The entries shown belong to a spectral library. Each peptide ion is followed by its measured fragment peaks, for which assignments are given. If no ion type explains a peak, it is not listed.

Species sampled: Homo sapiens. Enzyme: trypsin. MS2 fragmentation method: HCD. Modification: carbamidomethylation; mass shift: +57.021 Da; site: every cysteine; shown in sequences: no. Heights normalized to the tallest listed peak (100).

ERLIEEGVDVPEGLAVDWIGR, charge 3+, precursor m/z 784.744
159.092[36.69](imm. W) 175.119[20.95](y1) 187.108[7.22](int(VD-28)) 199.107[12.18](int(PE-28)) 215.103[3.09](int(VD)) 227.102[17.76](int(PE)) 232.140[7.17](y2) 243.133[5.33](int(IE))
259.093[3.55](int(EE)) 272.126[4.28](int(GVD)) 284.124[19.97](int(PEG)) 345.222[4.12](y3) 468.245[3.92](int(PEGLA)) 512.323[4.59](b4) 531.304[27.61](y4) 597.819[3.69](y11-18^2+)
606.825[12.51](y11^2+) 641.362[8.62](b5) 646.329[19.38](y5) 745.398[18.88](y6) 770.405[8.42](b6) 816.435[31.49](y7) 827.429[15.89](b7) 898.497[4.34](a8)
926.503[4.48](b8) 929.523[7.15](y8) 986.541[29.32](y9) 1023.512[5.76](b9-18) 1041.520[100.00](b9) 1115.585[13.53](y10) 1140.590[28.54](b10) 1212.636[52.54](y11)
1423.721[4.75](b13)
Confidence: secure, 99%

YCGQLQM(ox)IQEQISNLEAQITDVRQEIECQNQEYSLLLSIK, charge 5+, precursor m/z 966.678
129.102[33.50](y1-18) 130.086[20.52](y1-17) 133.043[25.59](imm. C(cam)) 136.076[81.77](imm. Y) 147.113[41.13](y1) 173.129[19.44](int(IS-28)) 200.103[22.76](int(AQ)) 200.140[15.96](int(NL-28))
201.124[15.30](int(IS)) 202.083[43.03](int(SN)) 214.155[17.79](int(QL-28)) 228.135[17.87](int(NL)) 240.098[29.99](int(QE-18)) 242.151[31.60](int(QL)) 243.108[14.38](int(QN)) 243.135[16.24](int(LE))
258.109[50.74](int(QE)) 260.197[17.90](y2) 289.097[15.66](int(CQ)) 315.167[29.94](int(ISN)) 324.102[36.93](b2) 346.119[16.93](int(CGQ)) 347.230[68.77](y3) 386.167[22.47](int(QEQ))
389.186[20.22](int(LQM(ox))) 444.209[16.12](int(SNLE)) 460.314[43.70](y4) 509.181[37.87](b4) 573.399[37.87](y5) 594.271[14.87](a5) 622.266[41.23](b5) 686.483[22.26](y6)
733.297[14.08](b6-17) 750.325[45.53](b6) 773.517[61.51](y7) 897.360[52.08](b7) 936.581[100.00](y8) 1010.447[55.04](b8) 1065.621[66.80](y9) 1138.507[31.42](b9)
1175.613[24.12](y19^2+) 1193.687[28.01](y10) 1275.141[16.40](y21-17^2+) 1283.660[47.36](y21^2+) 1307.726[23.70](y11) 1340.200[21.60](y22^2+) 1439.749[19.70](y24^2+)
Confidence: secure, 99%

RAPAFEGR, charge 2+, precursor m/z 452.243
112.087[31.88](imm. R-17) 120.081[23.34](imm. F) 141.102[20.88](int(AP-28)) 157.108[29.92](y1-18) 158.092[39.61](y1-17) 169.097[19.84](int(AP)) 175.119[40.59](y1) 200.150[16.38](a2)
211.119[25.12](b2-17) 215.114[21.90](y2-17) 228.146[15.45](b2) 232.140[100.00](y2) 277.119[4.12](int(FE)) 316.166[5.21](int(PAF)) 338.674[21.02](y6^2+) 368.238[5.73](a4)
379.207[4.60](b4-17) 396.235[27.10](b4) 443.240[7.78](p-18^2+) 443.731[58.98](p-17^2+) 445.208[4.24](int(PAFE)) 491.225[4.35](y4-17) 508.254[13.71](y4) 515.308[20.85](a5)
526.279[10.58](b5-17) 543.305[37.80](b5) 579.289[18.05](y5) 644.351[40.59](a6) 655.324[11.41](b6-17) 659.321[5.27](y6-17) 672.345[52.96](b6) 676.341[97.09](y6)
701.370[11.99](a7) 712.337[4.07](b7-17) 729.364[21.10](b7) 747.377[61.22](y7)
Confidence: secure, 99%